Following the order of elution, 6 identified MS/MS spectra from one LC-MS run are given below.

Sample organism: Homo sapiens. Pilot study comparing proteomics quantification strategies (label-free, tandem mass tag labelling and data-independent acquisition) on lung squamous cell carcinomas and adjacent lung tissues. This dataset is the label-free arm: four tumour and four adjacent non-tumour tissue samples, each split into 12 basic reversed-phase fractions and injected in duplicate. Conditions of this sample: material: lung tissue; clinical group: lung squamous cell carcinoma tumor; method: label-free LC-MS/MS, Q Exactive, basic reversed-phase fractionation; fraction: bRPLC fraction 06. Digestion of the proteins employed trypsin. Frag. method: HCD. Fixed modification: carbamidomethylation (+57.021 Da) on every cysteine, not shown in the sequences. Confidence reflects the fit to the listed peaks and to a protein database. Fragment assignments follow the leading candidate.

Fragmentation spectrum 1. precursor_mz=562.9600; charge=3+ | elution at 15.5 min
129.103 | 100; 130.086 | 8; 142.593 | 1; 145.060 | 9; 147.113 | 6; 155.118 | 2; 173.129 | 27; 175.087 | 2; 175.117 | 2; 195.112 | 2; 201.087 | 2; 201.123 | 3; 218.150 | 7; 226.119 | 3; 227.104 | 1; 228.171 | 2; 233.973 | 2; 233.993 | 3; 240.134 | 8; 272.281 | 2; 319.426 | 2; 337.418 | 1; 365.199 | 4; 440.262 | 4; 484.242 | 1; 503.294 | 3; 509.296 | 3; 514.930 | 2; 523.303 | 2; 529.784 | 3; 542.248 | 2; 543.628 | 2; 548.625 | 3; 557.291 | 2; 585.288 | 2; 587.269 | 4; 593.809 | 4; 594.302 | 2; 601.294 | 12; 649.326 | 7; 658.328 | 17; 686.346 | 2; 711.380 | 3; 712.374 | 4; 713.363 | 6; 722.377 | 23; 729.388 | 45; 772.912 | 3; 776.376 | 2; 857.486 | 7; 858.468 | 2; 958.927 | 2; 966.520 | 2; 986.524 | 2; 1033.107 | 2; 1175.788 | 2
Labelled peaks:
m/z 129.103: y(1)-H2O
m/z 130.086: y(1)-NH3
m/z 145.060: b(1)
m/z 147.113: y(1)
m/z 201.087: EA internal
m/z 201.123: y(2)-NH3
m/z 218.150: y(2)
m/z 226.119: b(2)-H2O
m/z 227.104: PE internal
m/z 228.171: VK internal
m/z 365.199: y(6)²⁺
m/z 484.242: b(4)-NH3
m/z 503.294: y(4)
m/z 557.291: prec-NH3³⁺
m/z 585.288: y(10)-NH3²⁺
m/z 593.809: y(10)²⁺
m/z 649.326: y(11)-H2O²⁺
m/z 658.328: y(11)²⁺
m/z 711.380: y(6)-H2O
m/z 713.363: y(12)-H2O²⁺
m/z 722.377: y(12)²⁺
m/z 729.388: y(6)
m/z 857.486: y(7)
m/z 986.524: y(8)
ID: (+43.01)-TVKEEAEKPEREAK 0.99
Modifications: carbamylation on the N-terminus
Precursor error: -0.2 ppm
Intensity explained: 71%
Protein's organism: Homo sapiens
Neutral mass: 1685.858 Da

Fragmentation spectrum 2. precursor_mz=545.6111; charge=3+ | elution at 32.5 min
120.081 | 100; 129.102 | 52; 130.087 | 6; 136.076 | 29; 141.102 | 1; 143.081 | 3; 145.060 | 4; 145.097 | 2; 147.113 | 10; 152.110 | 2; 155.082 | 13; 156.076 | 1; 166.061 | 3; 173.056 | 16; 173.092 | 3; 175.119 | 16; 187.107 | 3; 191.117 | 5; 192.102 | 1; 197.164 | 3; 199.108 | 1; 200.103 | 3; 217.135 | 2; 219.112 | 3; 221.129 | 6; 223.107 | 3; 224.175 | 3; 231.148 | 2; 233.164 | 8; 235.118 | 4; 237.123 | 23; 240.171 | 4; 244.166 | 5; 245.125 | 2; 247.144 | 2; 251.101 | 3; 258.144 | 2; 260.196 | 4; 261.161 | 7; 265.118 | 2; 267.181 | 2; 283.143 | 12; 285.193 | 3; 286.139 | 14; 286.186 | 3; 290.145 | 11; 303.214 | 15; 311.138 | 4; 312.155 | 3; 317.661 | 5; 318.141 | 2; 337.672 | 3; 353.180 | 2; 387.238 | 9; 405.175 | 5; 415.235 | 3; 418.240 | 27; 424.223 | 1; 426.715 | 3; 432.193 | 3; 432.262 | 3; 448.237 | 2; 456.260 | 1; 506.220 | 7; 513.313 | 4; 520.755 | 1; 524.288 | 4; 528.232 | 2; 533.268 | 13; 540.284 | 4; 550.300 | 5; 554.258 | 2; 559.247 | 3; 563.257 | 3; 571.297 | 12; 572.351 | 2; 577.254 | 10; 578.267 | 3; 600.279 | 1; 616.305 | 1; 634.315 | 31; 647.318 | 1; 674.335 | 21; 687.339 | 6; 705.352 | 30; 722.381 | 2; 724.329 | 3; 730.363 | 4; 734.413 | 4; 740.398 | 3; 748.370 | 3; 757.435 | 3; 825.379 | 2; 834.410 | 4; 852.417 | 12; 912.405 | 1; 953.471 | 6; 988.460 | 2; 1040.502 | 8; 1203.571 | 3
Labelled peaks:
m/z 120.081: imm F
m/z 129.102: y(1)-H2O
m/z 130.087: y(1)-NH3
m/z 136.076: imm Y
m/z 145.097: AT-CO internal
m/z 147.113: y(1)
m/z 152.110: y(2)²⁺
m/z 155.082: AT-H2O internal
m/z 173.092: AT internal
m/z 191.117: FA-CO internal
m/z 219.112: FA internal
m/z 223.107: YS-CO internal
m/z 233.164: LF-CO internal
m/z 251.101: YS internal
m/z 261.161: LF internal
m/z 267.181: b(2)-H2O
m/z 283.143: FY-CO internal
m/z 285.193: b(2)
m/z 286.186: y(2)-NH3
m/z 303.214: y(2)
m/z 311.138: FY internal
m/z 317.661: y(5)²⁺
m/z 353.180: y(6)²⁺
m/z 415.235: b(3)-NH3
m/z 418.240: y(3)
m/z 424.223: LFY internal
m/z 426.715: y(7)²⁺
m/z 432.262: b(3)
m/z 520.755: y(9)²⁺
m/z 533.268: y(4)
m/z 616.305: y(5)-H2O
m/z 634.315: y(5)
m/z 687.339: y(6)-H2O
m/z 705.352: y(6)
m/z 834.410: y(7)-H2O
m/z 852.417: y(7)
m/z 953.471: y(8)
m/z 1040.502: y(9)
m/z 1203.571: y(10)
ID: (+43.01)-KLFYSTFATDDRK 0.99
Modifications: carbamylation on the N-terminus
Precursor error: +0.9 ppm
Intensity explained: 61%
Protein's organism: Homo sapiens
Neutral mass: 1633.811 Da

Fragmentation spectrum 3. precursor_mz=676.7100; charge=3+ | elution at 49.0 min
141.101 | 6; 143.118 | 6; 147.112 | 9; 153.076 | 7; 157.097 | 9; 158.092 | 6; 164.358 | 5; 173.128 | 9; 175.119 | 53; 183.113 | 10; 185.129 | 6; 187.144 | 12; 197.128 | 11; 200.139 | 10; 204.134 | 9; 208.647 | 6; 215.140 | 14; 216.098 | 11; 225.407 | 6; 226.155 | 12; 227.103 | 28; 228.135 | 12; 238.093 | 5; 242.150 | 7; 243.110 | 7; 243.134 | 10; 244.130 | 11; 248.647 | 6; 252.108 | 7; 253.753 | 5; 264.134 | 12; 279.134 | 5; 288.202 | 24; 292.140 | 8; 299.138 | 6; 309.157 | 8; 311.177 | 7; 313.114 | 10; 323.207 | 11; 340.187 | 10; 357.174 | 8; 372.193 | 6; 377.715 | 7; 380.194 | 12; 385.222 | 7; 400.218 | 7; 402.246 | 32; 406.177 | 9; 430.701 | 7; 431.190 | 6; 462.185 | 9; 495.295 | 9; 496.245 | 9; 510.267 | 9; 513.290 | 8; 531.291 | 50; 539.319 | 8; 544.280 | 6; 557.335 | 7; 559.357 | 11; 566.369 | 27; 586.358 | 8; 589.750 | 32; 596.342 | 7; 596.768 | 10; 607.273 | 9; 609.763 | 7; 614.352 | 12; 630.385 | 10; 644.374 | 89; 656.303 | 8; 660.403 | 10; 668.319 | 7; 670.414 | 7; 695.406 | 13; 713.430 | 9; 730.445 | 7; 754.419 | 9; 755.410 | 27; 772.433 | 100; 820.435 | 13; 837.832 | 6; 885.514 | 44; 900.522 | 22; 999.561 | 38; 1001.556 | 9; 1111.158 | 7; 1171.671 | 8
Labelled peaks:
m/z 157.097: b(1)
m/z 158.092: y(1)-NH3
m/z 175.119: y(1)
m/z 187.144: LT-CO internal
m/z 197.128: LT-H2O internal
m/z 200.139: NL-CO internal
m/z 215.140: LT internal
m/z 216.098: SQ internal
m/z 228.135: NL internal
m/z 242.150: LQ internal
m/z 243.110: QN internal
m/z 243.134: LE internal
m/z 244.130: a(2)
m/z 288.202: y(2)
m/z 377.715: y(6)-H2O²⁺
m/z 385.222: y(3)-NH3
m/z 400.218: b(3)
m/z 402.246: y(3)
m/z 431.190: TSQN internal
m/z 495.295: b(4)-H2O
m/z 531.291: y(4)
m/z 586.358: a(5)
m/z 596.342: b(5)-H2O
m/z 614.352: b(5)
m/z 644.374: y(5)
m/z 695.406: b(6)-H2O
m/z 754.419: y(6)-H2O
m/z 755.410: y(6)-NH3
m/z 772.433: y(6)
m/z 885.514: y(7)
m/z 999.561: y(8)
ID: (+43.01)-LDKLTVTSQNLQLENLR 0.99
Modifications: carbamylation on the N-terminus
Precursor error: +3.5 ppm
Intensity explained: 55%
Protein's organism: Homo sapiens
Neutral mass: 2027.108 Da

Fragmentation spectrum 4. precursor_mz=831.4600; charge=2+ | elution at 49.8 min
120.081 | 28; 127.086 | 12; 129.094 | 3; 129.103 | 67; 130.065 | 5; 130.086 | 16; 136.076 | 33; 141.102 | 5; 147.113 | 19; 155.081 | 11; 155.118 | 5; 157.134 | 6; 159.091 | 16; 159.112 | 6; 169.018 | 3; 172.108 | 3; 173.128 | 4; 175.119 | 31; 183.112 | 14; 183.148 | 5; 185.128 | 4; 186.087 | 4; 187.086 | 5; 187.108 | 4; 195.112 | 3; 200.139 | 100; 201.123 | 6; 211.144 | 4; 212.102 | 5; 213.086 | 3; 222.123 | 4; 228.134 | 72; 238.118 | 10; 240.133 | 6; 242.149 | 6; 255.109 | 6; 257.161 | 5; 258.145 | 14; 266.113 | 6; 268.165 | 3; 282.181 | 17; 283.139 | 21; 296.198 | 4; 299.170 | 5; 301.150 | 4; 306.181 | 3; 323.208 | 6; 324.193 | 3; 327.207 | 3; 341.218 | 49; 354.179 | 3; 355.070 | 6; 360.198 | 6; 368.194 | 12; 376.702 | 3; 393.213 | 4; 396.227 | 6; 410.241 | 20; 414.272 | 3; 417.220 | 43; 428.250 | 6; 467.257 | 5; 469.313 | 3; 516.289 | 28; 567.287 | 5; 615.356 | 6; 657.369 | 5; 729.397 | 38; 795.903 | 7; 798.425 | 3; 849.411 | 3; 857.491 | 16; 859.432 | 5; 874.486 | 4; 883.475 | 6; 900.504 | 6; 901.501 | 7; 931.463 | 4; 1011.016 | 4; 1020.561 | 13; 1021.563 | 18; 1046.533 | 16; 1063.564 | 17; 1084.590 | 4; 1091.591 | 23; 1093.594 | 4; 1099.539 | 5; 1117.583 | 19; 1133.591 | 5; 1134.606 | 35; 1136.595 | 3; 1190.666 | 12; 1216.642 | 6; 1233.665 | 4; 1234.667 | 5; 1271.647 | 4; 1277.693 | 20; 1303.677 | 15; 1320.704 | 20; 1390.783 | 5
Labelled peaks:
m/z 136.076: imm Y
m/z 175.119: y(1)
m/z 240.133: SVA-H2O internal
m/z 258.145: SVA internal
m/z 360.198: y(3)
m/z 417.220: y(4)
m/z 516.289: y(5)
m/z 615.356: y(6)
m/z 729.397: y(7)
m/z 857.491: y(8)
m/z 1020.561: y(9)
m/z 1021.563: y(9)+i
m/z 1091.591: y(10)
m/z 1190.666: y(11)
m/z 1277.693: y(12)
m/z 1390.783: y(13)
ID: (+43.01)-NLLSVAYKNVVGGQR isolated at M+1 0.90
Modifications: carbamylation on the N-terminus
Intensity explained: 26%
Protein's organism: Homo sapiens
Neutral mass: 1660.905 Da (M+1 peak)

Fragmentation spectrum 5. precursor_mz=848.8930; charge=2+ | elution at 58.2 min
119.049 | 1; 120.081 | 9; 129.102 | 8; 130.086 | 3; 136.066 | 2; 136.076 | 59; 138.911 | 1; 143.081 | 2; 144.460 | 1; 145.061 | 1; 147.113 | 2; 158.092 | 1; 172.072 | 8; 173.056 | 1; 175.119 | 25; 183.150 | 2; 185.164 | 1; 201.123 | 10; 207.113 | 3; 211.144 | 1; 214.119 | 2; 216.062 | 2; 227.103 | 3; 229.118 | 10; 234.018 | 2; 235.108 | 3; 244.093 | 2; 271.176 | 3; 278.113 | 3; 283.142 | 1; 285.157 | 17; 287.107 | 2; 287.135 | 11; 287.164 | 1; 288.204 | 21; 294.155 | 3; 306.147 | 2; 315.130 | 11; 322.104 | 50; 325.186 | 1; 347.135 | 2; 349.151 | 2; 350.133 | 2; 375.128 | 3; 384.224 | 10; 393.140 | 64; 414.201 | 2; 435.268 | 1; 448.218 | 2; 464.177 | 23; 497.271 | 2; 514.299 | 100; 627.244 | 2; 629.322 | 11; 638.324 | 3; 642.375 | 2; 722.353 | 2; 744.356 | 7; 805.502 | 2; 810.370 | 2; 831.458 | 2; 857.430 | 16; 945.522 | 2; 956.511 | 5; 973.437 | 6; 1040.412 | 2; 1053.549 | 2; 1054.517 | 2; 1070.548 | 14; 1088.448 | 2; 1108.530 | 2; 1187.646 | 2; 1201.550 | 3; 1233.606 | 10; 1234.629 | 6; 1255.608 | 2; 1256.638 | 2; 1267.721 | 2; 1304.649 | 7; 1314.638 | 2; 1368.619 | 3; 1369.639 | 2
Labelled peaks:
m/z 136.076: imm Y
m/z 143.081: AA internal
m/z 158.092: y(1)-NH3
m/z 175.119: y(1)
m/z 201.123: LD-CO internal
m/z 207.113: YA-CO internal
m/z 214.119: NV internal
m/z 227.103: PE internal
m/z 229.118: LD internal
m/z 235.108: YA internal
m/z 271.176: y(2)-NH3
m/z 278.113: YN internal
m/z 288.204: y(2)
m/z 306.147: YAA internal
m/z 322.104: b(2)
m/z 349.151: AYN internal
m/z 375.128: b(3)-H2O
m/z 393.140: b(3)
m/z 448.218: AYNV internal
m/z 464.177: b(4)
m/z 497.271: y(4)-NH3
m/z 514.299: y(4)
m/z 627.244: b(5)
m/z 629.322: y(5)
m/z 744.356: y(6)
m/z 857.430: y(7)
m/z 956.511: y(8)
m/z 1070.548: y(9)
m/z 1233.606: y(10)
m/z 1304.649: y(11)
ID: (+43.01)-DYAAYNVLDDPELR 0.99
Modifications: carbamylation on the N-terminus
Precursor error: -1.5 ppm
Intensity explained: 73%
Protein's organism: Homo sapiens
Neutral mass: 1695.771 Da

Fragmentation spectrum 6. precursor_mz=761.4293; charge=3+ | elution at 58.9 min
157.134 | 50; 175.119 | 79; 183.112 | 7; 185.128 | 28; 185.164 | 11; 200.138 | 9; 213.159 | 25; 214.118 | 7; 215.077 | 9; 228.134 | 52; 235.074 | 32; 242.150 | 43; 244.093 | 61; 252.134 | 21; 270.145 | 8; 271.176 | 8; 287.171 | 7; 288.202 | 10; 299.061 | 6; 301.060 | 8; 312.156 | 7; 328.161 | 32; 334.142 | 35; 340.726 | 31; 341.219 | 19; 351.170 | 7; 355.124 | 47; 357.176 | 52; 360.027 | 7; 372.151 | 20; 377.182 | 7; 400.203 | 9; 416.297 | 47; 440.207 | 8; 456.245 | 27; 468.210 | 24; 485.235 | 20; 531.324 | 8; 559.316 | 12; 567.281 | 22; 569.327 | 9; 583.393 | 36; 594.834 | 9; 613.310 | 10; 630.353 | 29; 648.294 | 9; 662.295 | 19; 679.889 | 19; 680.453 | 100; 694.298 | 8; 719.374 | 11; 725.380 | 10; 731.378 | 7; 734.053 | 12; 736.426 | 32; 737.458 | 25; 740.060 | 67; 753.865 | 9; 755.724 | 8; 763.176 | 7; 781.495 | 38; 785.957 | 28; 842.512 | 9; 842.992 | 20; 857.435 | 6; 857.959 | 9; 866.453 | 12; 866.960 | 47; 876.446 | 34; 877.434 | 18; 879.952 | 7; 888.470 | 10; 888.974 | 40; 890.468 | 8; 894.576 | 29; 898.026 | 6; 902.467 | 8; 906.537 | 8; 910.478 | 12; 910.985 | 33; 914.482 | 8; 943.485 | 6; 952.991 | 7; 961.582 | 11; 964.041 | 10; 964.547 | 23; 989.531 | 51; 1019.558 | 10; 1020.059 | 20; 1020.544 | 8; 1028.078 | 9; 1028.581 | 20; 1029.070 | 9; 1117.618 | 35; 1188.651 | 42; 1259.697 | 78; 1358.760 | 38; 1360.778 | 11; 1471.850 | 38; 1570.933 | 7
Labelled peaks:
m/z 175.119: y(1)
m/z 200.138: a(2)
m/z 228.134: b(2)
m/z 242.150: VAA internal
m/z 271.176: y(2)-NH3
m/z 288.202: y(2)
m/z 341.219: QLV internal
m/z 357.176: LQD internal
m/z 372.151: QDQ internal
m/z 416.297: y(3)
m/z 456.245: DQLV internal
m/z 485.235: LQDQ internal
m/z 531.324: y(4)
m/z 559.316: y(9)²⁺
m/z 594.834: y(10)²⁺
m/z 630.353: y(11)²⁺
m/z 679.889: y(12)²⁺
m/z 736.426: y(13)²⁺
m/z 785.957: y(14)²⁺
m/z 842.512: y(15)²⁺
m/z 876.446: y(7)
m/z 898.026: y(16)-NH3²⁺
m/z 906.537: y(16)²⁺
m/z 964.041: y(17)²⁺
m/z 989.531: y(8)
m/z 1019.558: y(18)-NH3²⁺
m/z 1020.059: y(18)-NH3²⁺+i
m/z 1028.078: y(18)²⁺
m/z 1028.581: y(18)²⁺+i
m/z 1117.618: y(9)
m/z 1188.651: y(10)
m/z 1259.697: y(11)
m/z 1358.760: y(12)
m/z 1471.850: y(13)
m/z 1570.933: y(14)
ID: (+43.01)-ALQDQLVLVAAKLDTEDKLR 0.99
Modifications: carbamylation on the N-terminus
Precursor error: +0.8 ppm
Intensity explained: 43%
Protein's organism: Homo sapiens
Neutral mass: 2281.266 Da